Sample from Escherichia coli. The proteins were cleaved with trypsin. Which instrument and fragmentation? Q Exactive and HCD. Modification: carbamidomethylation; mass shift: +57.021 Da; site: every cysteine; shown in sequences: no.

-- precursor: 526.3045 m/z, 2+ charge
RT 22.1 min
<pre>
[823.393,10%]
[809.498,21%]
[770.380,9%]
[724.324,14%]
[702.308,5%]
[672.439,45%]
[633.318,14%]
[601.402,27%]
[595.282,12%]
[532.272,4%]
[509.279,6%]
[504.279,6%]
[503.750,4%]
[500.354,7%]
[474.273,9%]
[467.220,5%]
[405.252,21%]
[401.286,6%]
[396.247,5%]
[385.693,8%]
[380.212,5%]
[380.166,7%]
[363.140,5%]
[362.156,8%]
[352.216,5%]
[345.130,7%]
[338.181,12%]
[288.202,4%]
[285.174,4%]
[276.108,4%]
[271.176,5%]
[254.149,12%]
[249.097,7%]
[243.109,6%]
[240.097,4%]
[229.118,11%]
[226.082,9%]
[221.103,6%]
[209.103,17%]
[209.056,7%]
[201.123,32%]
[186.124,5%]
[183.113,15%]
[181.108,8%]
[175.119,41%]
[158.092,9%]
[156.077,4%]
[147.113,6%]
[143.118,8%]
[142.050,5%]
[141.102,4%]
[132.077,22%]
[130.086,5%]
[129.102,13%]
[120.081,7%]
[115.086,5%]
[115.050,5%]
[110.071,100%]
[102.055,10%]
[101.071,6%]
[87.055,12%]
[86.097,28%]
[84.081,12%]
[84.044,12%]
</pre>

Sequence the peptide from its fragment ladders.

Precursor m/z 526.3045, charge 2+, neutral mass 1050.594 Da.

For the y series, read from the C-terminus and start from water plus a proton (19.018):
y1 175.119: +156.101 = R
y2 288.202: +113.083 = L/I
y3 401.286: +113.084 = L/I
y4 500.354: +99.068 = V
y5 601.402: +101.048 = T
y6 672.439: +71.037 = A
y7 809.498: +137.059 = H
MH+ exceeds the last y ion by 242.10, corresponding to a gap consistent with N + Q

b series, N-terminal residue first, counted from a proton (1.007):
b2 243.109: +242.102 = a gap consistent with N + Q
b3 380.166: +137.057 = H

That gives [242.102]HATVLLR; these steps do not settle the rest. L is written for L/I.

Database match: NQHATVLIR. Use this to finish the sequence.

The gap of 242.102 is NQ, calculated 242.102.
Peptide mass: 1050.593 Da (calculated).

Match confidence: 0.99
Labelled peaks: 84.04 is immonium Q-NH3, 86.10 is immonium L/I, 87.06 is a_1, 101.07 is immonium Q, 110.07 is immonium H, 158.09 is y_1-NH3, 175.12 is y_1, 181.11 is internal-HA-CO, 183.11 is internal-TV-H2O, 201.12 is internal-TV, 209.10 is internal-HA, 226.08 is b_2-NH3, 243.11 is b_2, 271.18 is y_2-NH3, 288.20 is y_2, 362.16 is b_3-H2O, 363.14 is b_3-NH3, 380.17 is b_3, 396.25 is y_7-H2O²⁺, 401.29 is y_3, 405.25 is y_7²⁺, 500.35 is y_4, 601.40 is y_5, 672.44 is y_6, 809.50 is y_7